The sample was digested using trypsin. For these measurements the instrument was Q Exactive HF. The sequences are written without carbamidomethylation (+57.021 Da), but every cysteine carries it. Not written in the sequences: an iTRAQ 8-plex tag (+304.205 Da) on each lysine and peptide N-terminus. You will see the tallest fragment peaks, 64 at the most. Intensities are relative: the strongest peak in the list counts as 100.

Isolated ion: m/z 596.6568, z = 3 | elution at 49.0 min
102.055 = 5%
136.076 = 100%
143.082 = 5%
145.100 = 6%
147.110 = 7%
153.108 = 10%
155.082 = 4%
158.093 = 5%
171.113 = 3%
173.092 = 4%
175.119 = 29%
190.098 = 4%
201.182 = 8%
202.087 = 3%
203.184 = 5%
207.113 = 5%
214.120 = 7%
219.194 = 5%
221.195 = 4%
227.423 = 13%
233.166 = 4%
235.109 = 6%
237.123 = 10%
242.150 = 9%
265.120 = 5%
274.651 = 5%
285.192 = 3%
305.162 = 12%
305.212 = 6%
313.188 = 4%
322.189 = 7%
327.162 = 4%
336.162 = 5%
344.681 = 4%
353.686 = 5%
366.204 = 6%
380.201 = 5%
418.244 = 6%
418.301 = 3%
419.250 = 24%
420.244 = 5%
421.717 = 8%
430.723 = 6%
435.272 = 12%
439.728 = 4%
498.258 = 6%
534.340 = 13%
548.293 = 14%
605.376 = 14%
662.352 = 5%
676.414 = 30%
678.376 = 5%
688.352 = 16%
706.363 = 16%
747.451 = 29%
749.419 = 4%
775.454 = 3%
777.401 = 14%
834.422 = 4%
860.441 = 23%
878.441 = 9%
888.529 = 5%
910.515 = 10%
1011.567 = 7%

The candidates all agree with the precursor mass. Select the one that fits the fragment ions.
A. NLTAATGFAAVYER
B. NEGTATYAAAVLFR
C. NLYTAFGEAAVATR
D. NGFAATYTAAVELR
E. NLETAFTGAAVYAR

Best fit: B

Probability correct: 99%
Assignments: Imm-E (102.06), Imm-Y (136.08), int AA (143.08), int TA-H2O (155.08), y1-NH3 (158.09), int AV (171.11), int TA (173.09), y1 (175.12), int YA-CO (207.11), int AAA (214.12), int YA (235.11), int TY-CO (237.12), int AAV (242.15), int TY (265.12), y2-NH3 (305.16), tag ion (305.21), int AAAV (313.19), y2 (322.19), y3-NH3 (418.24), b1 (419.25), y3 (435.27), y4 (534.34), b2 (548.29), y5 (605.38), y6 (676.41), a4 (678.38), b4-H2O (688.35), b4 (706.36), y7 (747.45), b5 (777.40), b6-H2O (860.44), b6 (878.44), y8 (910.52), y9 (1011.57)